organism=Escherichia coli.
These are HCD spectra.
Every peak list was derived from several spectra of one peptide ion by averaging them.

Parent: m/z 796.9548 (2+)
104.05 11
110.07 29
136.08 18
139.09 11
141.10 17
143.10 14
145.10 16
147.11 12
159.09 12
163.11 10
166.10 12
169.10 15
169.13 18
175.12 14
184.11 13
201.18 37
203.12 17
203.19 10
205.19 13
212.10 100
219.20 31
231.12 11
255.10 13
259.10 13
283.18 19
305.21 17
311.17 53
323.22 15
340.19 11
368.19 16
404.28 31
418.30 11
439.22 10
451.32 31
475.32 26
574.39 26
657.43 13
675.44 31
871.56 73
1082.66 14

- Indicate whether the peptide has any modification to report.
  Yes (an iTRAQ 8-plex tag on the N-terminus).

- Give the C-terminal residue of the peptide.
  Tyrosine (Y).

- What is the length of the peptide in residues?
  It contains 12 residues.

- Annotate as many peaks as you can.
  404.28 (b1 +[iTRAQ8plex]-V) | 475.32 (b2 +A) | 574.39 (b3 +V) | 675.44 (b4 +T) | 871.56 (b6 +PV) | 1082.66 (b8 +PN) | 657.43 (b4-18) | 311.17 (internal VPN) | 104.05 (M immonium) | 136.08 (Y immonium) | 305.21 (tag ion)

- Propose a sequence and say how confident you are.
  [iTRAQ8plex]-VAVTPVPNVMVY
Probability correct: 0.99

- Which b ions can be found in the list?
  b1, b2, b3, b4, b6 and b8.

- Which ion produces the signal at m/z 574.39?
  m/z: 574.39 | Ion: b3 | Description: the first 3 residues (VAV), charge 1+

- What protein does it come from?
  4-alpha-glucanotransferase (malQ, P15977), residues 49 to 60.